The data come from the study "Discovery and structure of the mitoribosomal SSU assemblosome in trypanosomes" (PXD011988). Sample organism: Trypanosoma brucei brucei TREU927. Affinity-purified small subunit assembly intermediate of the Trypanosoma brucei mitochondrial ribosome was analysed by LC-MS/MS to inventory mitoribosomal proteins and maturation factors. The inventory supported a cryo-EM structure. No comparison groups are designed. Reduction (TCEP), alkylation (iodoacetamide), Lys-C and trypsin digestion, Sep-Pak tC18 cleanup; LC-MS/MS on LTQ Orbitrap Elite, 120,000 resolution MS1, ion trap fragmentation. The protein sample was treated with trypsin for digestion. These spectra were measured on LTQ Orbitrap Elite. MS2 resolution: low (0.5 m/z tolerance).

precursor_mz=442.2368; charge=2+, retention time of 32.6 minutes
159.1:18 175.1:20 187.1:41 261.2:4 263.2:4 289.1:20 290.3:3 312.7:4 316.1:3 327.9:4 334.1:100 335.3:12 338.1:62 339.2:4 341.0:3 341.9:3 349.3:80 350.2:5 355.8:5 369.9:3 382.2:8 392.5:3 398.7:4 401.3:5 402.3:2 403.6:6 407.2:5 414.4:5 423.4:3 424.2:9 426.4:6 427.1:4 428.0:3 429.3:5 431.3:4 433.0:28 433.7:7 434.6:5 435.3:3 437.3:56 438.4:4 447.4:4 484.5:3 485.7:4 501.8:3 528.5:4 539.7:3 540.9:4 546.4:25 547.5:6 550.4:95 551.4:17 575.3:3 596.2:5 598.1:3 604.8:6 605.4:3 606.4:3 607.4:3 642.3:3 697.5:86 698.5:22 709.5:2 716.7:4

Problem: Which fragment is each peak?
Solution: 175.1 -> y1, 338.1 -> y2, 437.3 -> y3, 550.4 -> y4, 697.5 -> y5, 349.3 -> y5^2+, 187.1 -> b2, 334.1 -> b3, 546.4 -> b5, 709.5 -> b6, 316.1 -> b3-H2O, 429.3 -> b4-H2O, 159.1 -> a2, 433.0 -> prec-H2O^2+, 438.4 -> y3 iso1, 547.5 -> b5 iso1, 551.4 -> y4 iso1, 698.5 -> y5 iso1

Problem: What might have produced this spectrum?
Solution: DAFLVYR
Probability: 0.99

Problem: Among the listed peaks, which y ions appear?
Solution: y1, y2, y3, y4 and y5.

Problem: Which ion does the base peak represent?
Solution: m/z 334.1: b3, the first 3 residues (DAF), charge 1+.

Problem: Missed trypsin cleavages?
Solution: The peptide contains none.